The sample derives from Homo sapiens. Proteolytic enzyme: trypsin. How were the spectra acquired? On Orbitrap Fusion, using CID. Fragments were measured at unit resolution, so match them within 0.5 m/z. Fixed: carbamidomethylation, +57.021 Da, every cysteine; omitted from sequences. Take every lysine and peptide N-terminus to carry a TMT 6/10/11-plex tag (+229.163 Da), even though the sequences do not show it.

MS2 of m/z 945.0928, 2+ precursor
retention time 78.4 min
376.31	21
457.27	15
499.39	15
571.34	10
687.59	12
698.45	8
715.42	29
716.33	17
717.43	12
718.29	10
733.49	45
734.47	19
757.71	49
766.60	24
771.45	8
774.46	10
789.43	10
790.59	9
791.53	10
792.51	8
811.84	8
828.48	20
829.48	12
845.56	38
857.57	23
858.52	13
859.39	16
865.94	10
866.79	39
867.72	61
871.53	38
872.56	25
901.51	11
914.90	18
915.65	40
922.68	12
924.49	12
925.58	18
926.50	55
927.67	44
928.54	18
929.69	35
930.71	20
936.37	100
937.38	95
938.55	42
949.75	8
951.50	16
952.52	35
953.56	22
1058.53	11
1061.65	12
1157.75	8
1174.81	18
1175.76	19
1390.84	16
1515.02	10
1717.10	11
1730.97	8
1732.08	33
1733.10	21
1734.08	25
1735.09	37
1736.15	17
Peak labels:
  376.31 y_1 +K
  733.49 y_2 +K
  1061.65 y_5 +DNV
  1174.81 y_6 +I
  1390.84 y_8 +SE
  499.39 b_2 +LR
  715.42 b_4 +SE
  828.48 b_5 +I
  757.71 b_9^2+
  1157.75 y_6-NH3
  698.45 b_4-NH3
  925.58 b_6-H2O
  926.50 b_6-NH3
  936.37 parent-H2O^2+
  716.33 b_4 iso1
  734.47 y_2 iso1
  829.48 b_5 iso1
Candidate: LRSEIDNVKK (0.99)
Formula: C75[13C]12H152N19[15N]3O23 | Theoretical neutral mass: 1888.1714 Da | Intensity explained: 31% | Cleavages seen: 5 of 9 | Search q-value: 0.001 | From protein: Keratin, type II cytoskeletal 1 (KRT1, P04264) | Protein positions: 408-417 | Protein's organism: Homo sapiens | Measured neutral mass: 1888.171 Da | Residues whose order the peaks leave open: L1-R2, S3-E4, D6-V8